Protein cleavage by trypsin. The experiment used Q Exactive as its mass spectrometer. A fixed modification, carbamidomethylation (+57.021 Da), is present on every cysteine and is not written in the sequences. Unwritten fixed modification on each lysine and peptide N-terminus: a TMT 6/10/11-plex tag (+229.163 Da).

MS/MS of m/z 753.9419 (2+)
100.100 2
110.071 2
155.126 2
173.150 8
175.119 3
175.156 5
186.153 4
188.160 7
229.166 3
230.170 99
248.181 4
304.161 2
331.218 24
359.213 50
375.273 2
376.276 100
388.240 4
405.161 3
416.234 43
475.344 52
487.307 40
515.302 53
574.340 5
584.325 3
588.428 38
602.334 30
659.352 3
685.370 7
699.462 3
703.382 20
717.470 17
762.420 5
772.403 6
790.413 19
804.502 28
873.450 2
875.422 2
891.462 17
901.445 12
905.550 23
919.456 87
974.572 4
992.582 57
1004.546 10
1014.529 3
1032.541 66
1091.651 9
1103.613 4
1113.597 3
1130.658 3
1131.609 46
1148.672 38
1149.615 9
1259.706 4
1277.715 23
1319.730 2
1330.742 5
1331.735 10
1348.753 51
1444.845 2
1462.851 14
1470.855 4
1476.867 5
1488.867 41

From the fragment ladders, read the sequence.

Precursor (2+) at m/z 753.9419: neutral mass 1505.869 Da.

y series (read from the C-terminus; start 19.018, water plus a proton):
y1 376.276: +357.258 = K(+229.16)
y2 475.344: +99.068 = V
y3 588.428: +113.084 = L/I
y4 717.470: +129.042 = E
y5 804.502: +87.032 = S
y6 905.550: +101.048 = T
y7 992.582: +87.032 = S
y8 1091.651: +99.069 = V
y9 1148.672: +57.021 = G
Last y ion to whole peptide (MH+): 358.20 = E with the terminal +229.16

Starting from a proton (1.007), the b series reads from the N-terminus:
b1 359.213: +358.206 = E with the terminal +229.16
b2 416.234: +57.021 = G
b3 515.302: +99.068 = V
b4 602.334: +87.032 = S
b5 703.382: +101.048 = T
b6 790.413: +87.031 = S
b7 919.456: +129.043 = E
b8 1032.541: +113.085 = L/I
b9 1131.609: +99.068 = V
MH+ less water exceeds the last b ion by 357.26, corresponding to K(+229.16)

The sequence assigned to this spectrum is EGVSTSEIVK, and its computed mass is 1505.871 Da. The ladders do not distinguish L from I.

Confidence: 99%
Matched peaks: 230.17 [cleaved tag]; 331.22 [a1]; 359.21 [b1]; 376.28 [y1]; 388.24 [a2]; 405.16 [internal STSE]; 416.23 [b2]; 475.34 [y2]; 487.31 [a3]; 515.30 [b3]; 574.34 [a4]; 584.33 [b4-H2O]; 588.43 [y3]; 602.33 [b4]; 685.37 [b5-H2O]; 699.46 [y4-H2O]; 703.38 [b5]; 717.47 [y4]; 762.42 [a6]; 772.40 [b6-H2O]; 790.41 [b6]; 804.50 [y5]; 891.46 [a7]; 901.45 [b7-H2O]; 905.55 [y6]; 919.46 [b7]; 974.57 [y7-H2O]; 992.58 [y7]; 1004.55 [a8]; 1014.53 [b8-H2O]; 1032.54 [b8]; 1091.65 [y8]; 1103.61 [a9]; 1113.60 [b9-H2O]; 1130.66 [y9-H2O]; 1131.61 [b9]; 1148.67 [y9]